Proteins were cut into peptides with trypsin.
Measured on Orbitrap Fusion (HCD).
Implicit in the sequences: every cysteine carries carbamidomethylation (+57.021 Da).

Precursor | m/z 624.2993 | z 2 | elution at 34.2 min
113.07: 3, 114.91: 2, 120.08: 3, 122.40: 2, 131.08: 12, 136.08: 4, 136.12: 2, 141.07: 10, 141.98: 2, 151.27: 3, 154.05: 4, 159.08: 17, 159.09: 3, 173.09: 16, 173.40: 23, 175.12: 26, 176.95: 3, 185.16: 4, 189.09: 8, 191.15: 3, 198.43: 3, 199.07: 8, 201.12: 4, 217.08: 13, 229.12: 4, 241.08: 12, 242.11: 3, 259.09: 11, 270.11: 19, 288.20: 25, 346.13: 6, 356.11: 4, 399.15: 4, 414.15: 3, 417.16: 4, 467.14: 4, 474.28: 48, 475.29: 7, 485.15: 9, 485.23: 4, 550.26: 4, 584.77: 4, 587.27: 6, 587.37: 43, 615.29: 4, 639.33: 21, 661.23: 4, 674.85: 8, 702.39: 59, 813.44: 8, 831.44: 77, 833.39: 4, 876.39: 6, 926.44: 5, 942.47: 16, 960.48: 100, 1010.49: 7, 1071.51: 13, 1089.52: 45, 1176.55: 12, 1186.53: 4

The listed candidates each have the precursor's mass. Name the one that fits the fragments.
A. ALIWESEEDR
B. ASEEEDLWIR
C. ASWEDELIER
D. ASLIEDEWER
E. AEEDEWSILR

B, ASEEEDLWIR.

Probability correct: 0.99
Explained peaks:
ion	m/z
a2	131.08
b2-H2O	141.07
b2	159.08
imm W	159.09
y1	175.12
internal-SE-CO	189.09
internal-SE-H2O	199.07
internal-DL-CO	201.12
internal-SE	217.08
internal-DL	229.12
internal-EE-H2O	241.08
internal-EE	259.09
b3-H2O	270.11
y2	288.20
internal-SEE	346.13
b4-H2O	399.15
b4	417.16
y3	474.28
y4	587.37
parent-H2O²⁺	615.29
b6	661.23
y5	702.39
y6	831.44
y7-H2O	942.47
y7	960.48
y8-H2O	1071.51
y8	1089.52
y9	1176.55